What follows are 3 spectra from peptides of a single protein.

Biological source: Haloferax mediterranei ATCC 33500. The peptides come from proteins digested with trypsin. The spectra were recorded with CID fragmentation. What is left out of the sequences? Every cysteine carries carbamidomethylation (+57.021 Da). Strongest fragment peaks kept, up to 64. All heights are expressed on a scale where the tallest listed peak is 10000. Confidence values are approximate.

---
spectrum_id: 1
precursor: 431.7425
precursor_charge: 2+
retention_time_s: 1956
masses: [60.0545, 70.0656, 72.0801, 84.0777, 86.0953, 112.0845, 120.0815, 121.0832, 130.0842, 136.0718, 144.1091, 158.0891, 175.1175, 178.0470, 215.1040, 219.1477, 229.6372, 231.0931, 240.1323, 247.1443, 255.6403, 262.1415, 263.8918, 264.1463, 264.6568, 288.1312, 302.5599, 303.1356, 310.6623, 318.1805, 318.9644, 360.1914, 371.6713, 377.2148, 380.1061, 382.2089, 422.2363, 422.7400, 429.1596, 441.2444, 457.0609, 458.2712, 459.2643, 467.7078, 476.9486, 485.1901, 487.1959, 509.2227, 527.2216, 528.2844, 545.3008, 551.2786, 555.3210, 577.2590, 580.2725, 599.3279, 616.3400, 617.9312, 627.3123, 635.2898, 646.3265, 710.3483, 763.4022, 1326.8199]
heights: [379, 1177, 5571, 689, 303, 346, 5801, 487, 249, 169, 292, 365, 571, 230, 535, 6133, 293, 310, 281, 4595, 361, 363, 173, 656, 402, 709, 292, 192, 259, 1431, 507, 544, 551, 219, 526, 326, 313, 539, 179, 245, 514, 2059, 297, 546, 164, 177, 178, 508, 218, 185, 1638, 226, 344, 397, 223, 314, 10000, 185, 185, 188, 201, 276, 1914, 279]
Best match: VFASPSVR
How sure: 99%
Close rivals: none found
Annotated peaks:
175.1175  y1
458.2712  y4
229.6372  y4++
545.3008  y5
616.3400  y6
763.4022  y7
382.2089  y7++
247.1443  b2
318.1805  b3
441.2444  y4-NH3
528.2844  y5-NH3
264.1463  y5-H2O++
219.1477  a2
422.7400  precursor-H2O++
70.0656  imm P
72.0801  imm V
120.0815  imm F
121.0832  imm F isotope

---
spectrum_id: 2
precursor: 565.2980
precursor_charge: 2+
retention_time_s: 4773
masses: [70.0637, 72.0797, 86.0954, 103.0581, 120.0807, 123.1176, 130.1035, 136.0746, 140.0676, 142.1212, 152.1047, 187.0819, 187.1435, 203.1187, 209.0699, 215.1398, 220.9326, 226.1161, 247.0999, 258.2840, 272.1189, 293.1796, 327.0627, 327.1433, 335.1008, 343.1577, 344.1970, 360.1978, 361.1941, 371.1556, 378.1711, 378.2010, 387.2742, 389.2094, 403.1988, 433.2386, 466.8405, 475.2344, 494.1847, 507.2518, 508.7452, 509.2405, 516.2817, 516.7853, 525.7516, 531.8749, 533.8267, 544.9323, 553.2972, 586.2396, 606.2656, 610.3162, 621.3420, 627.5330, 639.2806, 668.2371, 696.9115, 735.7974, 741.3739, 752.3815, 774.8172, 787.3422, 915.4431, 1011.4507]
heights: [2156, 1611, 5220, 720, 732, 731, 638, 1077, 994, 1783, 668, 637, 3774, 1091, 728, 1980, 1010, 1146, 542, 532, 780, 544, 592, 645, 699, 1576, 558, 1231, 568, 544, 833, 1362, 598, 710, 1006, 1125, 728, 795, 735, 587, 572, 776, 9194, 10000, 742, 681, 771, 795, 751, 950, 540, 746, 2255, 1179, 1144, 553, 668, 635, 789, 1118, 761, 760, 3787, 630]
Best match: LTYMPFVMK
How sure: 90%
Close rivals: none found
Annotated peaks:
621.3420  y5
752.3815  y6
915.4431  y7
508.7452  y8++
215.1398  b2
378.2010  b3
509.2405  b4
187.1435  a2
344.1970  internal-PFV
475.2344  internal-MPFV
70.0637  imm P
72.0797  imm V
86.0954  imm L/I
120.0807  imm F
136.0746  imm Y

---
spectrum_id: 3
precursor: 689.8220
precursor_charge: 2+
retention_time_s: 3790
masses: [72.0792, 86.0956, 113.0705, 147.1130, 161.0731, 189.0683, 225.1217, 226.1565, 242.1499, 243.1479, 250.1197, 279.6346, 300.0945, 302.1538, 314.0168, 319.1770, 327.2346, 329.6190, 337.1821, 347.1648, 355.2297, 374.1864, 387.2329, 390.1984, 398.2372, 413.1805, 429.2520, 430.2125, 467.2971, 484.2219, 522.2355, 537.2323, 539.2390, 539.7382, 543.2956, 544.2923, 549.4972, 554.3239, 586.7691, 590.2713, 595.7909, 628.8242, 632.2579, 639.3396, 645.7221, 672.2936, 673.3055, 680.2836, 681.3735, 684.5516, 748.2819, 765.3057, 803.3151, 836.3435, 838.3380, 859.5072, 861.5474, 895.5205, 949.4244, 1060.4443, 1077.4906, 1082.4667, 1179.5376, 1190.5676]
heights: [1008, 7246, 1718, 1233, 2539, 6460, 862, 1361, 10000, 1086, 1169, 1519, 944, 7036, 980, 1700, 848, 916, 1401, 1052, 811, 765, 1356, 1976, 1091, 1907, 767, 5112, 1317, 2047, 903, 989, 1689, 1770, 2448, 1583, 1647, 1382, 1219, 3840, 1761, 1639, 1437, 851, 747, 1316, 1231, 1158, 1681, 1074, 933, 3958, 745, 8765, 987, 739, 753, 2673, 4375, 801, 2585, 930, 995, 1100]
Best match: GMLQLADEMNEK
How sure: 99%
Close rivals: none found
Annotated peaks:
147.1130  y1
390.1984  y3
765.3057  y6
836.3435  y7
949.4244  y8
1077.4906  y9
539.2390  y9++
1190.5676  y10
595.7909  y10++
189.0683  b2
302.1538  b3
430.2125  b4
543.2956  b5
748.2819  y6-NH3
1060.4443  y9-NH3
413.1805  b4-NH3
161.0731  a2
242.1499  internal-LQ
86.0956  imm L/I
539.7382  y9++ isotope

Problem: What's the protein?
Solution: 2-oxo acid dehydrogenase subunit E2 (pdhC, I3R8Q8).

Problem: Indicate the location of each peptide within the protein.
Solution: VFASPSVR (113-120), LTYMPFVMK (326-334), GMLQLADEMNEK (387-398).

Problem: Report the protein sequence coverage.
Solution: They account for 29 of the protein's 500 residues (6%).